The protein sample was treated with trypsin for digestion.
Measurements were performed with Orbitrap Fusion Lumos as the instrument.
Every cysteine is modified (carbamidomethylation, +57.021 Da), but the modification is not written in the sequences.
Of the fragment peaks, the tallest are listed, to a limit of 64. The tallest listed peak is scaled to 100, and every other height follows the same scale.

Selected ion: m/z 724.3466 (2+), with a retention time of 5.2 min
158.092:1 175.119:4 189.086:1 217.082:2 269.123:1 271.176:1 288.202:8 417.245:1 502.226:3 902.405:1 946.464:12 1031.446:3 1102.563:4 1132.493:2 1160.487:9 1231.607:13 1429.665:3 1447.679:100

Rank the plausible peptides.
SEERPMTAEELR (prob. 0.99)

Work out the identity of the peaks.
y1-NH3 (158.092) | y1 (175.119) | a2 (189.086) | b2 (217.082) | y2-NH3 (271.176) | y2 (288.202) | y3 (417.245) | b4 (502.226) | b8 (902.405) | y8 (946.464) | b9 (1031.446) | y9 (1102.563) | a10 (1132.493) | b10 (1160.487) | y10 (1231.607) | p (1447.679)

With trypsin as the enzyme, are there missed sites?
Count: 0.